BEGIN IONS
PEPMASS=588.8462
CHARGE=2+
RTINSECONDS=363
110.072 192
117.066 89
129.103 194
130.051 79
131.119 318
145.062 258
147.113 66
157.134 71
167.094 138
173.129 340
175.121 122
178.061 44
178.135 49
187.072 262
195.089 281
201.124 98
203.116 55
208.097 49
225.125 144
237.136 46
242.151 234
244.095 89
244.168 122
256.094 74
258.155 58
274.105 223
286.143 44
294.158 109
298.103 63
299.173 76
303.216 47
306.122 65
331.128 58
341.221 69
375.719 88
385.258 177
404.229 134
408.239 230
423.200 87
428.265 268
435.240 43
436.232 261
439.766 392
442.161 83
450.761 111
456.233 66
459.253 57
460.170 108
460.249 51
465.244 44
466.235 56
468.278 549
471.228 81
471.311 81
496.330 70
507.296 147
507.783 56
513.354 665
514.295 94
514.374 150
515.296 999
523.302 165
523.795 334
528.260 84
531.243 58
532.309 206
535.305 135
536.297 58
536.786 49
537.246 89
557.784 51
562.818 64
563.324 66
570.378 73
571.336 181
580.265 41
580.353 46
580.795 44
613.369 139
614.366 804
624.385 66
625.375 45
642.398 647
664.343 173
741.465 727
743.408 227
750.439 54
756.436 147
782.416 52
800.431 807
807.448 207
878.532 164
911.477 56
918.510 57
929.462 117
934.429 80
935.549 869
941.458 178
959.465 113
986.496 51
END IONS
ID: LQGHVEPLRK [0.99]
Modifications: none | Chemical formula: C52H89N17O14 | Theoretical neutral mass: 1175.6775 Da | Mass error: +0.3 ppm | Matched intensity: 41% | Backbone bonds with an ion: 8 of 9 | Order not shown by the fragments: P7-L8
Annotated peaks: {"147.113": "y1+ +K", "303.216": "y2+ +R", "513.354": "y4+ +PL", "642.398": "y5+ +E", "741.465": "y6+ +V", "878.532": "y7+ +H", "439.766": "y7++", "935.549": "y8+ +G", "468.278": "y8++", "532.309": "y9++ +Q", "242.151": "b2+ +LQ", "299.173": "b3+ +G", "436.232": "b4+ +H", "535.305": "b5+ +V", "664.343": "b6+ +E", "129.103": "y1-H2O+", "496.330": "y4-NH3+", "624.385": "y5-H2O+", "625.375": "y5-NH3+", "523.302": "y9-H2O++", "523.795": "y9-NH3++", "225.125": "b2-NH3+", "408.239": "a4+", "294.158": "int(GHV)", "423.200": "int(GHVE)", "110.072": "H immonium"}

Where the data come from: Sample: Homo sapiens. Recorded for this sample: material: BCL6 immunocomplex gel band; extract: BCL6 immunoprecipitation, in-gel trypsin digest; treatment: bait: BCL6. The protease used was trypsin. Instrument: Orbitrap Fusion Lumos; fragmentation: HCD.